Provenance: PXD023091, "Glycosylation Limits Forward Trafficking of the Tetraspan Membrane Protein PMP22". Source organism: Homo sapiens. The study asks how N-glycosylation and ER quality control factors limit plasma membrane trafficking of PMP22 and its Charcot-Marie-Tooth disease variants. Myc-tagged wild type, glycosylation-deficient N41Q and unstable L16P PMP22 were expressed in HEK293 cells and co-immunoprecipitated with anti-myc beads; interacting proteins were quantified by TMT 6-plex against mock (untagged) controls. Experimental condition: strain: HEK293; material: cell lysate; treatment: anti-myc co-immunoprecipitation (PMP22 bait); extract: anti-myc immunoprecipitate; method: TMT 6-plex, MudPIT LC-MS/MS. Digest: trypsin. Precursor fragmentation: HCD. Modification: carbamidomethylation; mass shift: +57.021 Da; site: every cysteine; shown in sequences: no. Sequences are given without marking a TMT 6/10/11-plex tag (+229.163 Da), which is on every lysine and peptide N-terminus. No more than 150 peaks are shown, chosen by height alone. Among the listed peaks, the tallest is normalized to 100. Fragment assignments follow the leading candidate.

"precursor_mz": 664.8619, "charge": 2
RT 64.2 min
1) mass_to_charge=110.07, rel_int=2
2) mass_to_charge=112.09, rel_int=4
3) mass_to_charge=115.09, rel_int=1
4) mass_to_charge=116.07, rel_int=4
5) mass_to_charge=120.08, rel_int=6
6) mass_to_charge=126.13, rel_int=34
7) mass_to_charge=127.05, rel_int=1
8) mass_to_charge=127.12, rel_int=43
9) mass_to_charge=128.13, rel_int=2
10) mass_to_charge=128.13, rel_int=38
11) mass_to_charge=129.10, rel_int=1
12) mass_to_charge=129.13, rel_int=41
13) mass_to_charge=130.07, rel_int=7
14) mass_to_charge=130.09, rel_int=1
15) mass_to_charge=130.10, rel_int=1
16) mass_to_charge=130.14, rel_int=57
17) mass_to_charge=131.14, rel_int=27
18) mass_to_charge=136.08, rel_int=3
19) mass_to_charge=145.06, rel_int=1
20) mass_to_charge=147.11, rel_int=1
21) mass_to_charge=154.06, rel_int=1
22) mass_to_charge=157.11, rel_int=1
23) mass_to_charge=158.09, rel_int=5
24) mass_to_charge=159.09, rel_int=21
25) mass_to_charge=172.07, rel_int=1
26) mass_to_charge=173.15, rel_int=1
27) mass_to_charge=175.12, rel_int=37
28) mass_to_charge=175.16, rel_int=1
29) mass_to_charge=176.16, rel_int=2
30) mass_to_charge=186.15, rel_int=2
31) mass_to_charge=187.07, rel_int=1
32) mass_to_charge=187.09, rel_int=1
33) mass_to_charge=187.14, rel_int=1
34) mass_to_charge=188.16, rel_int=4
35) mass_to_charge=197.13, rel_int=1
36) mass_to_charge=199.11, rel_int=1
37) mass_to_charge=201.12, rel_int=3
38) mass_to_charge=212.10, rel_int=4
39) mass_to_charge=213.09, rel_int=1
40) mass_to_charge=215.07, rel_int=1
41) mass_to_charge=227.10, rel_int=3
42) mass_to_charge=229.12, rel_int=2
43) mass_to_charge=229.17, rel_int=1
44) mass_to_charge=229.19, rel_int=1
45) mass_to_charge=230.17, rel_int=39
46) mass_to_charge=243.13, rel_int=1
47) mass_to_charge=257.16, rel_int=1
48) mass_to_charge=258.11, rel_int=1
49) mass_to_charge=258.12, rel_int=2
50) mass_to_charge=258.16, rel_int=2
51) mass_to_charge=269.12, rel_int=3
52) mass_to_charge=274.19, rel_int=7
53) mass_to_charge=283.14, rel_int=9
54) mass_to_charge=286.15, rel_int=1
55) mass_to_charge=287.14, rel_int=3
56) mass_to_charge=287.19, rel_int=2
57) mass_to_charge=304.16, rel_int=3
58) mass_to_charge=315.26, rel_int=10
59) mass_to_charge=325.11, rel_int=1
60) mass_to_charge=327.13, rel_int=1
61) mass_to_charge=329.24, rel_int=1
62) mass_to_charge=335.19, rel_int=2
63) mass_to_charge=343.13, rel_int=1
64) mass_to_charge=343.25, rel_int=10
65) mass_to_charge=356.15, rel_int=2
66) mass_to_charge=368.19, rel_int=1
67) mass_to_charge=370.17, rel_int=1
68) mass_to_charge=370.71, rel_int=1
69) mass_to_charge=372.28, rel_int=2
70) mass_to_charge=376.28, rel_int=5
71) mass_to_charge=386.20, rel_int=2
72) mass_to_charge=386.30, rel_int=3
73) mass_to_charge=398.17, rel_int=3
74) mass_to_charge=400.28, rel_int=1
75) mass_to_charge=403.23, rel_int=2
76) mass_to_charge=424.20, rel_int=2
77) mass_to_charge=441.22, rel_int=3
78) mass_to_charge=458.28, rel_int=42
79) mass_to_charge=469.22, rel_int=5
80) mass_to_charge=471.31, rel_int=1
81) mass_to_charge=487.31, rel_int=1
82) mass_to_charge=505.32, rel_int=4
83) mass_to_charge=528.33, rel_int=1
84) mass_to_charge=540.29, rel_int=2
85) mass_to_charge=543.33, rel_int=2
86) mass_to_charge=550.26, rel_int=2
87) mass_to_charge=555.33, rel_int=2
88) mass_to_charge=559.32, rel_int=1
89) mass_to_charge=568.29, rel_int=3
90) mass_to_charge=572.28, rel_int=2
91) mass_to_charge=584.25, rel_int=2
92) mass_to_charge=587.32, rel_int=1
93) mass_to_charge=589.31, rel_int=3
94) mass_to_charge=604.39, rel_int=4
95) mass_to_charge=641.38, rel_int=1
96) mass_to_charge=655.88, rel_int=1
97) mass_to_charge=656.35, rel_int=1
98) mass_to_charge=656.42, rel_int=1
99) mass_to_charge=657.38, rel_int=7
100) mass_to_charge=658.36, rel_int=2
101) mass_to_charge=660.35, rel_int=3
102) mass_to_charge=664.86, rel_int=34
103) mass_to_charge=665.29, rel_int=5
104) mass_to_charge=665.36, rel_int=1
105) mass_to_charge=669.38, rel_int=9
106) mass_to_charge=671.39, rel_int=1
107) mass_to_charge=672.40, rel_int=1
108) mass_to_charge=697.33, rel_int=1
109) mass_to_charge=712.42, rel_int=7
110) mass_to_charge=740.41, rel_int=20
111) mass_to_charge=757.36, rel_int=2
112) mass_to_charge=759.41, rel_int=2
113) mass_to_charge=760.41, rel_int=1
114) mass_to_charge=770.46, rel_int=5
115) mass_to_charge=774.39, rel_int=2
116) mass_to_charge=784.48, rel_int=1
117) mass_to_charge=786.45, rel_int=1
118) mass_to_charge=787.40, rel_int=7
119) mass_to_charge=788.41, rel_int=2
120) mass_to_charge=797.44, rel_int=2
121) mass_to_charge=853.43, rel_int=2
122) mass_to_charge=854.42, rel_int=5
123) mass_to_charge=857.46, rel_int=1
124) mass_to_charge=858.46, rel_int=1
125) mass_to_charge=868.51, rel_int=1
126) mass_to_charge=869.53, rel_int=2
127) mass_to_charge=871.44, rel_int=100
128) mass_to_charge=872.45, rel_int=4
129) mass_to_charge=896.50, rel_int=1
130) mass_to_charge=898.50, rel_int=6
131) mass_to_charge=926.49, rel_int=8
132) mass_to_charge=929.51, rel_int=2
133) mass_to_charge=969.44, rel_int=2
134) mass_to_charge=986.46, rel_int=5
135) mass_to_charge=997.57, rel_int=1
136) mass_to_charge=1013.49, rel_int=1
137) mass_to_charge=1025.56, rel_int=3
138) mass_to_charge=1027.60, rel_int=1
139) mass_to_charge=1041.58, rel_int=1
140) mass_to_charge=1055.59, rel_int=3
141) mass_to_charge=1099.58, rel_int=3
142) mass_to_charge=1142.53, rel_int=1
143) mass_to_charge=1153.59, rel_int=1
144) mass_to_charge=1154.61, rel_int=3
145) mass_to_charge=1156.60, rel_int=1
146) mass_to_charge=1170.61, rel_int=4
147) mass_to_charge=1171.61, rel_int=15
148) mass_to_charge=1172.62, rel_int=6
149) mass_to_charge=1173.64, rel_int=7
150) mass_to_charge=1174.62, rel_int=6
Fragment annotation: y7 871.44 | tag reporter 130.14 | tag reporter 127.12 | b2 458.28 | tag reporter 129.13 | cleaved tag 230.17 | tag reporter 128.13 | y1 175.12 | tag reporter 126.13 | p^2 664.86 | tag reporter 131.14 | imm. W 159.09 | b5 740.41 | a1 315.26 | b1 343.25 | b4 669.38 | internal-PNA 283.14 | b6 926.49 | a5 712.42 | a6 898.50 | y1-NH3 158.09 | y8 986.46 | y7-NH3 854.42 | internal-PNAW 469.22 | internal-PN 212.10 | imm. R-NH3 112.09 | y7 13C 872.45 | y2-NH3 287.14 | internal-DPNA 398.17 | b8 1154.61 | y5 660.35 | b7 1025.56 | y2 304.16 | internal-PNAWV 568.29 | internal-VE-CO 201.12 | y4 589.31 | y3 403.23 | y6-NH3 757.36 | b3 555.33 | internal-VE 229.12 | y3-NH3 386.20 | internal-AW 258.12 | y4-NH3 572.28 | y6 774.39 | tag reporter 128.13 | y7-H2O 853.43 | y8-NH3 969.44 | internal-PNAWVE 697.33 | a4 641.38 | internal-DP 213.09 | y2-H2O 286.15 | p-NH3^2 656.35 | y1-H2O 157.11 | a7 997.57 | internal-DPN 327.13 | p^2 13C 665.36
Likeliest peptide: IDPNAWVER - high, 99%
PTMs: only the fixed ones | Formula: C57[13C]4H94N15[15N]O17 | Calculated monoisotopic mass: 1327.7087 Da | Share of listed intensity explained: 76% | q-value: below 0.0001 | From protein: Beta-galactosidase (lacZ, P00722) | Residues: 802-810 | Measured neutral mass: 1327.709 Da